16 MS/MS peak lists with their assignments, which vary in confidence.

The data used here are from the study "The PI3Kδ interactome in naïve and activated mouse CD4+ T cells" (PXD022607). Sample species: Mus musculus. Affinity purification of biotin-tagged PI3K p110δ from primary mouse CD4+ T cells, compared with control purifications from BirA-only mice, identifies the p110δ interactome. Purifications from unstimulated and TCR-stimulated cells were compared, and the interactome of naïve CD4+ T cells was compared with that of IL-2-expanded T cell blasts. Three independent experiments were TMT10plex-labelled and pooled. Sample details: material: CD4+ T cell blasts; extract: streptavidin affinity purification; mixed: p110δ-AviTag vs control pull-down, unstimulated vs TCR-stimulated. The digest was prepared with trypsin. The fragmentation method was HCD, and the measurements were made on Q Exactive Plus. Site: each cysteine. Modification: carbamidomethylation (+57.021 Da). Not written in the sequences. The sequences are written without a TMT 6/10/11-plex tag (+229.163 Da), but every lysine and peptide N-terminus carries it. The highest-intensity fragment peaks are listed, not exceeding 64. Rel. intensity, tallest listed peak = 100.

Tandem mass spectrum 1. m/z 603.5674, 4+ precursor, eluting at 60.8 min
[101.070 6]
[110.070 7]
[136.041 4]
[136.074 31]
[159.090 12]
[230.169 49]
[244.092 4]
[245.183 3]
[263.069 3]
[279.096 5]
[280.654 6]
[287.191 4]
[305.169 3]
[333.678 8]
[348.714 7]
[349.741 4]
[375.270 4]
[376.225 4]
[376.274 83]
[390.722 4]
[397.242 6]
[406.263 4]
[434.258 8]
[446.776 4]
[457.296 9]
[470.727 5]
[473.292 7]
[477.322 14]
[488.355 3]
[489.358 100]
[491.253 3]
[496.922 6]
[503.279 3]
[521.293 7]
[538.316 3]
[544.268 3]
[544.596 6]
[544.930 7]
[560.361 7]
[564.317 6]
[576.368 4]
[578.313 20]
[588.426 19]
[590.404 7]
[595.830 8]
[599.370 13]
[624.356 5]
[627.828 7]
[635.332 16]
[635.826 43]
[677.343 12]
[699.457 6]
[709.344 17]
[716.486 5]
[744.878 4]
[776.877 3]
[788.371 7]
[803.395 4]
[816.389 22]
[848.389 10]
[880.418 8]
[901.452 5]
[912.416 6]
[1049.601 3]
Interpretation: GFSGGM(+31.99)KDM(+15.99)YDQVLK - strong
Observed mass: 2410.240 Da
Annotation:
m/z 101.070: Q immonium
m/z 136.074: Y immonium
m/z 230.169: whole tag
m/z 244.092: internal DQ
m/z 245.183: y2++
m/z 263.069: internal DM(+15.99)
m/z 279.096: internal YD
m/z 287.191: b1
m/z 376.274: y1
m/z 406.263: a2
m/z 434.258: b2
m/z 473.292: internal KD
m/z 489.358: y2
m/z 503.279: b3-H2O
m/z 521.293: b3
m/z 578.313: b4
m/z 588.426: y3
m/z 635.332: b5
m/z 635.826: b8++
m/z 699.457: y4-NH3
m/z 709.344: b9++
m/z 716.486: y4
m/z 848.389: b11++
m/z 912.416: b12++

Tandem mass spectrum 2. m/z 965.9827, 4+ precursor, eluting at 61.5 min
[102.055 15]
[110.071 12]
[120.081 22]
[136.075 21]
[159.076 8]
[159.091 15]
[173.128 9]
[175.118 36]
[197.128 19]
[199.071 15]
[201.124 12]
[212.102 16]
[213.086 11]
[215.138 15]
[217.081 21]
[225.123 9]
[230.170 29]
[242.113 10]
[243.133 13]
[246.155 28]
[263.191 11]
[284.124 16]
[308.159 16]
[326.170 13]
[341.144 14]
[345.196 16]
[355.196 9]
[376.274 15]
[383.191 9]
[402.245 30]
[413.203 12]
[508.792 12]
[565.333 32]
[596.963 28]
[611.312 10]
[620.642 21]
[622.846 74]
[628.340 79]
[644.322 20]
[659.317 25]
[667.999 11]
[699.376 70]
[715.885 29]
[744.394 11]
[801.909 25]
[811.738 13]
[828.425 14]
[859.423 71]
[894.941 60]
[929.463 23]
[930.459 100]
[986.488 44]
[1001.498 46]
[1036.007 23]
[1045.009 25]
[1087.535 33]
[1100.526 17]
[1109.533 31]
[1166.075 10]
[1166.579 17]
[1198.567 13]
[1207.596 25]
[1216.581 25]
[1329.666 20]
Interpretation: DAGADKIDWGDDAAAASEITVLETGTEAPEGVAR isolated at M+1 - very strong
Observed mass: 3859.902 Da (M+1 peak)
Annotation:
m/z 102.055: E immonium
m/z 159.076: internal AS
m/z 159.091: W immonium
m/z 173.128: internal TV-CO
m/z 175.118: y1
m/z 197.128: internal IT-H2O
m/z 199.071: internal SE-H2O
m/z 201.124: internal TV
m/z 215.138: internal IT
m/z 217.081: internal SE
m/z 225.123: internal EI-H2O
m/z 230.170: whole tag
m/z 243.133: internal EI
m/z 246.155: y2
m/z 284.124: internal PEG
m/z 345.196: b1
m/z 383.191: internal PEGV
m/z 402.245: y4
m/z 508.792: b6++
m/z 565.333: b7++
m/z 611.312: y6-NH3
m/z 622.846: b8++
m/z 628.340: y6
m/z 659.317: b5
m/z 699.376: y7
m/z 715.885: b9++
m/z 744.394: b10++
m/z 801.909: b11++
m/z 828.425: y8
m/z 859.423: b12++
m/z 894.941: b13++
m/z 929.463: y9
m/z 930.459: b14++
m/z 986.488: y10
m/z 1001.498: b16++
m/z 1036.007: b17-H2O++
m/z 1045.009: b17++
m/z 1087.535: y11
m/z 1100.526: b18-H2O++
m/z 1109.533: b18++
m/z 1166.075: b19++
m/z 1166.579: b19++ isotope
m/z 1198.567: y12-H2O
m/z 1207.596: b20-H2O++
m/z 1216.581: y12
m/z 1329.666: y13

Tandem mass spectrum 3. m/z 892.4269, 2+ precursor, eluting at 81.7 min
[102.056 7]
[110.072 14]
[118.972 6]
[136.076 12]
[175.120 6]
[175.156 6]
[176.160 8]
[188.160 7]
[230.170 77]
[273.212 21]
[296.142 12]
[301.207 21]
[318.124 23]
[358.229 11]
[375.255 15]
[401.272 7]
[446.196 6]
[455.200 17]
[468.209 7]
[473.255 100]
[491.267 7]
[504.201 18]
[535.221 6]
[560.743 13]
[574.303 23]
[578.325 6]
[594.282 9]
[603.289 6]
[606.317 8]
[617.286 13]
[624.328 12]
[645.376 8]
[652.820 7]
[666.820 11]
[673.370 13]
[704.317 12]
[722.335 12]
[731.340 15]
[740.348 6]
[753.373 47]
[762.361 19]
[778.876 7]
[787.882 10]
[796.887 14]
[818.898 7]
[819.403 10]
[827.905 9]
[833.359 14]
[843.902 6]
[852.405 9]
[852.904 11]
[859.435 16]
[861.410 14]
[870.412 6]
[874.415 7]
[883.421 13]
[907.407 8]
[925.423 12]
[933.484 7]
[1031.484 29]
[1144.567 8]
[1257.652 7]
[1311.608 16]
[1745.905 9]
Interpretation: AGDTVGEGDLLVELE + a potassium ion in place of a proton (+37.956 Da) (site open) - strong
Observed mass: 1782.839 Da
Annotation:
m/z 102.056: E immonium
m/z 230.170: whole tag
m/z 273.212: a1
m/z 301.207: b1
m/z 358.229: b2
m/z 473.255: b3
m/z 574.303: b4
m/z 645.376: a5
m/z 673.370: b5
m/z 753.373: y6
m/z 859.435: b7
m/z 883.421: p-H2O++
m/z 925.423: y8
m/z 1031.484: b9
m/z 1144.567: b10
m/z 1257.652: b11
m/z 1311.608: y12

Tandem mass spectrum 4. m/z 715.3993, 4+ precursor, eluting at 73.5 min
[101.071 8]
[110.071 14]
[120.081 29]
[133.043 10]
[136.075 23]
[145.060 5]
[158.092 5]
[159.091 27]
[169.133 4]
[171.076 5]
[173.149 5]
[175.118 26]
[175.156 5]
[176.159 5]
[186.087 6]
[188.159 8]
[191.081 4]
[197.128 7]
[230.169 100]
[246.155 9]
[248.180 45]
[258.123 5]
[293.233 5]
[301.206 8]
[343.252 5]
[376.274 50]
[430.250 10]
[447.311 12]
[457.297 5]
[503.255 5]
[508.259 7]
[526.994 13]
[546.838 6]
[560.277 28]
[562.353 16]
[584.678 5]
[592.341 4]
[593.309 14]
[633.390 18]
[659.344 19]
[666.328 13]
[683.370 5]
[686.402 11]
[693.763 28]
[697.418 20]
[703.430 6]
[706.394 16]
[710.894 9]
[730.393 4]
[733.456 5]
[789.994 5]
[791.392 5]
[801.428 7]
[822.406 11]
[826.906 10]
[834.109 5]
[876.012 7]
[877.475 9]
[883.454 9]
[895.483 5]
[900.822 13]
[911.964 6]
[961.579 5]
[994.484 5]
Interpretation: AEYLCQIGDKEGALTAFRK isolated at M+1 - very strong
Observed mass: 2857.568 Da (M+1 peak)
Annotation:
m/z 101.071: Q immonium
m/z 120.081: F immonium
m/z 133.043: C(cam) immonium
m/z 136.075: Y immonium
m/z 230.169: whole tag
m/z 301.206: b1
m/z 376.274: y1
m/z 430.250: b2
m/z 526.994: y10+++
m/z 546.838: y8++
m/z 593.309: b3
m/z 706.394: b4
m/z 710.894: p-NH3++++
m/z 733.456: y4-NH3
m/z 789.994: y10++
m/z 876.012: y12++
m/z 883.454: b11++
m/z 911.964: b12++
m/z 994.484: b6

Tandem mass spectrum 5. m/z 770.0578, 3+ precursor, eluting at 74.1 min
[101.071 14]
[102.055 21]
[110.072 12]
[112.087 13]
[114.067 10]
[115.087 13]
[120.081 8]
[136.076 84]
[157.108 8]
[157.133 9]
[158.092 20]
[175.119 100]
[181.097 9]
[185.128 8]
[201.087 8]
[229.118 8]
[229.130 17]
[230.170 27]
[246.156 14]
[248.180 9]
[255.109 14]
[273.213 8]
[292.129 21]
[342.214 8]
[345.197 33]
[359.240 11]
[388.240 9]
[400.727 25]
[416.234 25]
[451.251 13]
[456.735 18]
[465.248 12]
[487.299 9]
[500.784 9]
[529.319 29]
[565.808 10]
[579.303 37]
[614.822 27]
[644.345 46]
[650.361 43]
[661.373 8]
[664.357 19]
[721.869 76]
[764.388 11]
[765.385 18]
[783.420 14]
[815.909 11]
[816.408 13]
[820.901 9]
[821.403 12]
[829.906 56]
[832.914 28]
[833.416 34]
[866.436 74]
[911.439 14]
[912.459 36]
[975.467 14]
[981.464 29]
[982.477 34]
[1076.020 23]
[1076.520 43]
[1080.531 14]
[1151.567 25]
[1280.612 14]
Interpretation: DAIDREVEAVDSEYQLAR - very strong
Observed mass: 2307.152 Da
Annotation:
m/z 101.071: Q immonium
m/z 102.055: E immonium
m/z 112.087: R-NH3 immonium
m/z 136.076: Y immonium
m/z 157.108: y1-H2O
m/z 157.133: internal AI-CO
m/z 158.092: y1-NH3
m/z 175.119: y1
m/z 185.128: internal AI
m/z 201.087: internal EA
m/z 229.118: internal ID
m/z 229.130: y2-NH3
m/z 230.170: whole tag
m/z 246.156: y2
m/z 292.129: internal YQ
m/z 342.214: y3-NH3
m/z 345.197: b1
m/z 359.240: y3
m/z 388.240: a2
m/z 400.727: b5++
m/z 416.234: b2
m/z 456.735: b6-NH3++
m/z 465.248: b6++
m/z 487.299: y4
m/z 529.319: b3
m/z 579.303: b8++
m/z 614.822: b9++
m/z 644.345: b4
m/z 650.361: y5
m/z 664.357: b10++
m/z 721.869: b11++
m/z 764.388: p-NH3+++
m/z 765.385: b12++
m/z 783.420: b5-NH3
m/z 820.901: b13-H2O++
m/z 821.403: b13-H2O++ isotope
m/z 829.906: b13++
m/z 832.914: y14++
m/z 833.416: y14++ isotope
m/z 866.436: y7
m/z 911.439: b14++
m/z 912.459: b6-NH3
m/z 975.467: b15++
m/z 981.464: y8
m/z 1080.531: y9
m/z 1151.567: y10
m/z 1280.612: y11

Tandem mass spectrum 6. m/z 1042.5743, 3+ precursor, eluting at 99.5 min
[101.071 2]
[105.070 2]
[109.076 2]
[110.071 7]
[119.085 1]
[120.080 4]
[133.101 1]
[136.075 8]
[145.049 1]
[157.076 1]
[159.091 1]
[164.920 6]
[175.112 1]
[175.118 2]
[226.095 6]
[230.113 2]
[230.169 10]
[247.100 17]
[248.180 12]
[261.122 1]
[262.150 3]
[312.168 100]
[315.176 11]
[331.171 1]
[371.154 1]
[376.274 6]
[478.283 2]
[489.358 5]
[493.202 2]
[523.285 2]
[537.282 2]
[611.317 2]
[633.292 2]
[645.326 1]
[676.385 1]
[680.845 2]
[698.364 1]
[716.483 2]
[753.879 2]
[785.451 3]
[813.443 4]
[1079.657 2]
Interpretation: TFPTHPYFSAQLGAGQLSLYNILK isolated at M+1 - strong
Observed mass: 3124.701 Da (M+1 peak)
Annotation:
m/z 101.071: Q immonium
m/z 110.071: H immonium
m/z 120.080: F immonium
m/z 136.075: Y immonium
m/z 230.169: whole tag
m/z 376.274: y1
m/z 478.283: b2
m/z 489.358: y2
m/z 537.282: b7++
m/z 645.326: b9-H2O++
m/z 676.385: b4
m/z 680.845: b10-H2O++
m/z 716.483: y4
m/z 753.879: b11++
m/z 785.451: a5
m/z 813.443: b5
m/z 1079.657: y7

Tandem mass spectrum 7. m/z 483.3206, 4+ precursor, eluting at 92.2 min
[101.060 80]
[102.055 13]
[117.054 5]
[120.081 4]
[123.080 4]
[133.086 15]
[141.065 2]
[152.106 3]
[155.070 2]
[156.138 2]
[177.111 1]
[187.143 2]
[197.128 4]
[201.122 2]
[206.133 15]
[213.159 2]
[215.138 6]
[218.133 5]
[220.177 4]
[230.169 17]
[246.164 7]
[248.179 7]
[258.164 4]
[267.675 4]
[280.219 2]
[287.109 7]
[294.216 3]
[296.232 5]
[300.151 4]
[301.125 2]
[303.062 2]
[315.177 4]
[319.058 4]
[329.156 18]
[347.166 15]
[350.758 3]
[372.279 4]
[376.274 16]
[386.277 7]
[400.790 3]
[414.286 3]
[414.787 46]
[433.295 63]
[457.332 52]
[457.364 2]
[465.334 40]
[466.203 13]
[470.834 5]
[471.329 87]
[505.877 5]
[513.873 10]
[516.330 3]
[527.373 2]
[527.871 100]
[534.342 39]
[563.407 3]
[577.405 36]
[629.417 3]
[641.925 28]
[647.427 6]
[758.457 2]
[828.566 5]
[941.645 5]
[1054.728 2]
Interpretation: KLAGILVELTGK isolated at M+1 - very strong
Observed mass: 1929.253 Da (M+1 peak)
Annotation:
m/z 102.055: E immonium
m/z 187.143: internal LT-CO
m/z 197.128: internal LT-H2O
m/z 213.159: internal LV
m/z 215.138: internal LT
m/z 230.169: whole tag
m/z 267.675: y3++
m/z 294.216: b1++
m/z 350.758: b2++
m/z 376.274: y1
m/z 386.277: b3++
m/z 414.787: b4++
m/z 433.295: y2
m/z 471.329: b5++
m/z 516.330: y3-H2O
m/z 527.871: b6++
m/z 534.342: y3
m/z 577.405: b7++
m/z 629.417: y4-H2O
m/z 641.925: b8++
m/z 647.427: y4
m/z 758.457: y5-H2O
m/z 828.566: b4
m/z 941.645: b5
m/z 1054.728: b6

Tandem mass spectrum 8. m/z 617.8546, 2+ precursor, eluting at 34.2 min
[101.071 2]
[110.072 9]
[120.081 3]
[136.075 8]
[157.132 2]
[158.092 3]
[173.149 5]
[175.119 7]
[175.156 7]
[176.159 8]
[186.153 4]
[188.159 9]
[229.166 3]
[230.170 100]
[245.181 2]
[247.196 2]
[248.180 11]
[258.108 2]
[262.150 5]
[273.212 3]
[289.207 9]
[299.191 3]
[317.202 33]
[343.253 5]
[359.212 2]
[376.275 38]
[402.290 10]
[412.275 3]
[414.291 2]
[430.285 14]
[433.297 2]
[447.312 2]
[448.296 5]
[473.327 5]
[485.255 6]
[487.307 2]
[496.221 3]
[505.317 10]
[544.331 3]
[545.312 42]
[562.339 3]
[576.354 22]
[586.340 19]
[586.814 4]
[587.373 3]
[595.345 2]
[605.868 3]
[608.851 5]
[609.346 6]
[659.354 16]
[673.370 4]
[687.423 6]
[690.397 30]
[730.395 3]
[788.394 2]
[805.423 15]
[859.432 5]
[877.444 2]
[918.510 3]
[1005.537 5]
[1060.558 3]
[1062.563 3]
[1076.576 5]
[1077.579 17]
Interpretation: SIN(+0.98)NAEK - very strong
Observed mass: 1233.695 Da
Annotation:
m/z 230.170: whole tag
m/z 289.207: a1
m/z 317.202: b1
m/z 376.275: y1
m/z 402.290: a2
m/z 412.275: b2-H2O
m/z 430.285: b2
m/z 487.307: y2-H2O
m/z 505.317: y2
m/z 545.312: b3
m/z 576.354: y3
m/z 608.851: p-H2O++
m/z 609.346: p-NH3++
m/z 659.354: b4
m/z 673.370: y4-NH3
m/z 690.397: y4
m/z 730.395: b5
m/z 788.394: y5-NH3
m/z 805.423: y5
m/z 859.432: b6
m/z 918.510: y6

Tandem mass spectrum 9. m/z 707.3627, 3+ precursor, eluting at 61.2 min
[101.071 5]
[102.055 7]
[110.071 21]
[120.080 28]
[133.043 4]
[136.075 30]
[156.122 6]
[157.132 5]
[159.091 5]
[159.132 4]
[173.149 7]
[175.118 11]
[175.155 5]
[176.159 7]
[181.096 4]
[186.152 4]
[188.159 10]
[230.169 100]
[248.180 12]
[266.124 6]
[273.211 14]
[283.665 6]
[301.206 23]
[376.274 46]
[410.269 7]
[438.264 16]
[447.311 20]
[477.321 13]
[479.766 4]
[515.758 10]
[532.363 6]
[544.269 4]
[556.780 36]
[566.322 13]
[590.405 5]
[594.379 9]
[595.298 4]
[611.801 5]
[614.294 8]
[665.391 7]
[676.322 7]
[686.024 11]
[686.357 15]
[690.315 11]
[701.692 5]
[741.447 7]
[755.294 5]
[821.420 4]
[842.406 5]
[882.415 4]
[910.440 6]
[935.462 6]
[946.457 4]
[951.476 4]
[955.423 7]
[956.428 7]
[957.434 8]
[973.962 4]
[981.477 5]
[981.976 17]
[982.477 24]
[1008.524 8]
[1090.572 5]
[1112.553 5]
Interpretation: AHQVVEDGYEFFAK + a sodium ion in place of a proton (+21.982 Da) (site open) - strong
Observed mass: 2119.066 Da
Annotation:
m/z 101.071: Q immonium
m/z 102.055: E immonium
m/z 110.071: H immonium
m/z 120.080: F immonium
m/z 136.075: Y immonium
m/z 230.169: whole tag
m/z 266.124: internal HQ
m/z 273.211: a1
m/z 283.665: b3++
m/z 301.206: b1
m/z 376.274: y1
m/z 410.269: a2
m/z 438.264: b2
m/z 447.311: y2
m/z 515.758: b7++
m/z 544.269: b8++
m/z 566.322: b3
m/z 594.379: y3
m/z 614.294: y8++
m/z 665.391: b4
m/z 690.315: b10++
m/z 701.692: p-NH3+++
m/z 741.447: y4
m/z 910.440: y13++
m/z 1090.572: y7

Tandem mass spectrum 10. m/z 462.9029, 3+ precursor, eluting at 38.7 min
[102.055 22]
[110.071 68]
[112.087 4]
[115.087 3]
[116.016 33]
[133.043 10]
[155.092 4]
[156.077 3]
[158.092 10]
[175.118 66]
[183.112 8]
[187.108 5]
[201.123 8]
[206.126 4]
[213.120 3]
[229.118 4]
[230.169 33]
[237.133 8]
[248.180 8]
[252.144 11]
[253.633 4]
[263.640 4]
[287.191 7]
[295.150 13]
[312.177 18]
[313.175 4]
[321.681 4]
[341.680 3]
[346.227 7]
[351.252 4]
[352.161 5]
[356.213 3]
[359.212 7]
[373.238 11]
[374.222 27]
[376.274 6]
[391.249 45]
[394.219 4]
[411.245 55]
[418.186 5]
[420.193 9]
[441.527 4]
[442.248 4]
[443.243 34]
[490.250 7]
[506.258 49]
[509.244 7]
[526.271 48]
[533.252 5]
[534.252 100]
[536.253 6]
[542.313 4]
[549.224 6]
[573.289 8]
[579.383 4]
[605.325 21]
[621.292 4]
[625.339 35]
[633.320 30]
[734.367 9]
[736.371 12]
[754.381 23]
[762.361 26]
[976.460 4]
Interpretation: GSCVEVDVHR - very strong
Observed mass: 1385.687 Da
Annotation:
m/z 102.055: E immonium
m/z 110.071: H immonium
m/z 112.087: R-NH3 immonium
m/z 133.043: C(cam) immonium
m/z 158.092: y1-NH3
m/z 175.118: y1
m/z 201.123: internal VE-CO
m/z 206.126: y3++
m/z 229.118: internal VE
m/z 230.169: whole tag
m/z 237.133: internal VH
m/z 263.640: y4++
m/z 287.191: b1
m/z 295.150: y2-NH3
m/z 312.177: y2
m/z 313.175: y5++
m/z 346.227: a2
m/z 352.161: internal DVH
m/z 356.213: b2-H2O
m/z 374.222: b2
m/z 394.219: y3-NH3
m/z 411.245: y3
m/z 506.258: a3
m/z 509.244: y4-NH3
m/z 526.271: y4
m/z 534.252: b3
m/z 605.325: a4
m/z 625.339: y5
m/z 633.320: b4
m/z 734.367: a5
m/z 736.371: y6-H2O
m/z 754.381: y6
m/z 762.361: b5
m/z 976.460: b7

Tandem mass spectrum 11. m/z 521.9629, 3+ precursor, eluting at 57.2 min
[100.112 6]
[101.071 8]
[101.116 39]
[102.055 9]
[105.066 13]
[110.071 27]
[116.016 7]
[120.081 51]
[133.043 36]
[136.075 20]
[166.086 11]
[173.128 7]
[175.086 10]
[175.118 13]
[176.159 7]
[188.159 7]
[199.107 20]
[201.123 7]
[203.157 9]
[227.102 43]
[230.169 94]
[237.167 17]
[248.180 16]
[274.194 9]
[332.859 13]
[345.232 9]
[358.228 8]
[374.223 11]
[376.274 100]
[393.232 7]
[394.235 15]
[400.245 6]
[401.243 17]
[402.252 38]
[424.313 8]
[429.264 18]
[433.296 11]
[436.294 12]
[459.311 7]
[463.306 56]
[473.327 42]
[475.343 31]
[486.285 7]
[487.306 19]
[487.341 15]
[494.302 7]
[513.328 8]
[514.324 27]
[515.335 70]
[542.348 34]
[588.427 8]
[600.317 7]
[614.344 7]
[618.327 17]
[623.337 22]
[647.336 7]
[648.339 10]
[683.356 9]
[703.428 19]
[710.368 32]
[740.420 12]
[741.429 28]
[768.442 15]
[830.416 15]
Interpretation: QQQSELFPK isolated at M+1 - strong
Observed mass: 1562.867 Da (M+1 peak)
Annotation:
m/z 101.071: Q immonium
m/z 102.055: E immonium
m/z 120.081: F immonium
m/z 230.169: whole tag
m/z 237.167: y2++
m/z 358.228: b1
m/z 376.274: y1
m/z 473.327: y2
m/z 486.285: b2
m/z 614.344: b3
m/z 830.416: b5

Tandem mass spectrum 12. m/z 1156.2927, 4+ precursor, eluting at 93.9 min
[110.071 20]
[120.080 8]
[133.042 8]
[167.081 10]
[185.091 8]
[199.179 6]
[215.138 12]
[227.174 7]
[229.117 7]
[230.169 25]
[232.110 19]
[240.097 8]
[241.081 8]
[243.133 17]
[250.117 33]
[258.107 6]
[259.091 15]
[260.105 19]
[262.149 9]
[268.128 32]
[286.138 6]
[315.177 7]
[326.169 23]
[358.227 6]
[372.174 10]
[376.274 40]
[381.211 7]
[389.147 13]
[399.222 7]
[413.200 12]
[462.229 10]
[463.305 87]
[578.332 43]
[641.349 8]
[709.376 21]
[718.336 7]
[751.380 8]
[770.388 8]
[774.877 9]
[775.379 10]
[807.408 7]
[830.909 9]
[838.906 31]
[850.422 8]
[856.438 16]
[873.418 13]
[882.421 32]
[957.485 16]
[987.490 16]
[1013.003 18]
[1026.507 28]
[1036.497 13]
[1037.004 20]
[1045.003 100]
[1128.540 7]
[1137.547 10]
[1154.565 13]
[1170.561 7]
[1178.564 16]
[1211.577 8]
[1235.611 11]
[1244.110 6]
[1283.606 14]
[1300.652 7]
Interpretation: no peptide assigned
Observed mass: 4621.142 Da

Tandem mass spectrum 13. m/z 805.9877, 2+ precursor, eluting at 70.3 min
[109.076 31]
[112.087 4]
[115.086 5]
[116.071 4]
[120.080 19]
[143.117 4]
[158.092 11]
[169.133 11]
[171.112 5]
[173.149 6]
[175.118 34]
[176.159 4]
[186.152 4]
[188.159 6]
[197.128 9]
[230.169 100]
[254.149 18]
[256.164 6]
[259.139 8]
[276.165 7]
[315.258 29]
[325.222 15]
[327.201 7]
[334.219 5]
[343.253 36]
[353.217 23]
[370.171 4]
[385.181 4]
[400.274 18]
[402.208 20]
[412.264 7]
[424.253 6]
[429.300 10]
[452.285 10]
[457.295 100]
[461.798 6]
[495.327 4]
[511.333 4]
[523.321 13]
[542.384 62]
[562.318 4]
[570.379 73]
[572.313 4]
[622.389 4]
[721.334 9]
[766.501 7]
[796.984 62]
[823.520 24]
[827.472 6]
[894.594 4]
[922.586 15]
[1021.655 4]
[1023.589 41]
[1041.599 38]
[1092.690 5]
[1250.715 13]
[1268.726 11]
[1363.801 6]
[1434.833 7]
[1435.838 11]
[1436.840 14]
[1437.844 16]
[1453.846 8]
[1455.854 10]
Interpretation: no reliable match
Observed mass: 1609.961 Da

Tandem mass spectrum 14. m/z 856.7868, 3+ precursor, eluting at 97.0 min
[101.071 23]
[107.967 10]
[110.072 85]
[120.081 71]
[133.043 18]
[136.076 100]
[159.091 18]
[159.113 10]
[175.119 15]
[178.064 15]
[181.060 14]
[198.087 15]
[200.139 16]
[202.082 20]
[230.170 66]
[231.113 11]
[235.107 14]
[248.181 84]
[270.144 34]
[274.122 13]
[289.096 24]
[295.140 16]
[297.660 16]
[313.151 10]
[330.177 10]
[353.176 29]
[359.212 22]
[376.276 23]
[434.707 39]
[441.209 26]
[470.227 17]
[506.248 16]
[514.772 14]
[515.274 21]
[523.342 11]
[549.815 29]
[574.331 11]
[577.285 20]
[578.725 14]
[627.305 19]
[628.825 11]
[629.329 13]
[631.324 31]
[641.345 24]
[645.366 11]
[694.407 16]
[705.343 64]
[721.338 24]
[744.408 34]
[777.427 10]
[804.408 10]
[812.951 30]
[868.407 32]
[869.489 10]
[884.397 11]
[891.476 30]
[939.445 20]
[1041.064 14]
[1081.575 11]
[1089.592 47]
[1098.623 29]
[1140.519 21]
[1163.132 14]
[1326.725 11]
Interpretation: WGEGNKMTSGVSQGEWK - very weak
Observed mass: 2567.339 Da
Annotation:
m/z 101.071: Q immonium
m/z 159.091: W immonium
m/z 230.170: whole tag
m/z 376.276: y1

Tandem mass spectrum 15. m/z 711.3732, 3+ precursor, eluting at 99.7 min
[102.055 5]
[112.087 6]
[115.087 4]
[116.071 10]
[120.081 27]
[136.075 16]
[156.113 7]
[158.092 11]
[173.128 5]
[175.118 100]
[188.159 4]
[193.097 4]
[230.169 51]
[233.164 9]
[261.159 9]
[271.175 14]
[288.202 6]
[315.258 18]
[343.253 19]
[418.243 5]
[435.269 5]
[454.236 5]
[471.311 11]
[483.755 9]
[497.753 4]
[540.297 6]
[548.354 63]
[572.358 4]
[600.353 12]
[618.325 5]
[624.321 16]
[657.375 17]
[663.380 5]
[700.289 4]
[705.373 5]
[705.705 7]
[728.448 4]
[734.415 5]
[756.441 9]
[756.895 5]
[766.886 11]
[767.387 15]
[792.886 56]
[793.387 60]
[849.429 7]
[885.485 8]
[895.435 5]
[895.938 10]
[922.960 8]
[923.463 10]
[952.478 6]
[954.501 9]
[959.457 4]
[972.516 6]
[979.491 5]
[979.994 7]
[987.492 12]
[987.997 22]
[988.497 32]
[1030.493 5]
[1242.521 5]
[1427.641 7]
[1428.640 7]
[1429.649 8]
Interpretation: no confident match
Observed mass: 2131.098 Da

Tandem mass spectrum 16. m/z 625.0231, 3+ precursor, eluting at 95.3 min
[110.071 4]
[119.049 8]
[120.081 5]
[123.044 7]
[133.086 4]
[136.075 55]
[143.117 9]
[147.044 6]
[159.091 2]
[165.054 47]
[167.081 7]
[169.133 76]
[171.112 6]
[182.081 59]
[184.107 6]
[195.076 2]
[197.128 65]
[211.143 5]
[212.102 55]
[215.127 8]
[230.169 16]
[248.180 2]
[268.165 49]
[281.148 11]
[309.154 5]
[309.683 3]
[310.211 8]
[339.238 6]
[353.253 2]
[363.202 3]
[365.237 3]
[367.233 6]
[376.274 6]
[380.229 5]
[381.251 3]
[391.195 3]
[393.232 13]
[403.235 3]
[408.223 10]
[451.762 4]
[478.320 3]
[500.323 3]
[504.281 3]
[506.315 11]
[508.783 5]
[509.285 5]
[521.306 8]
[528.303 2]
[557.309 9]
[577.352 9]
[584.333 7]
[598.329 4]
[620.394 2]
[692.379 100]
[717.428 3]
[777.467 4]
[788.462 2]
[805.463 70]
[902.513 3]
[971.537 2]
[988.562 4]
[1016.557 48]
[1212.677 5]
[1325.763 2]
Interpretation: YLADLPNPVIPVAVY - very strong
Observed mass: 1872.047 Da
Annotation:
m/z 136.075: Y immonium
m/z 143.117: internal VA-CO
m/z 169.133: internal PV-CO
m/z 171.112: internal VA
m/z 182.081: y1
m/z 184.107: internal PN-CO
m/z 197.128: internal PV
m/z 211.143: internal LP
m/z 212.102: internal PN
m/z 230.169: whole tag
m/z 268.165: internal PVA
m/z 281.148: y2
m/z 309.154: internal PNP
m/z 310.211: internal PVI
m/z 365.237: a1
m/z 367.233: internal PVAV
m/z 381.251: internal IPVA
m/z 393.232: b1
m/z 408.223: internal PNPV
m/z 478.320: a2
m/z 506.315: b2
m/z 521.306: internal PNPVI
m/z 577.352: b3
m/z 692.379: b4
m/z 777.467: a5
m/z 805.463: b5
m/z 902.513: b6
m/z 988.562: a7
m/z 1016.557: b7
m/z 1212.677: b9
m/z 1325.763: b10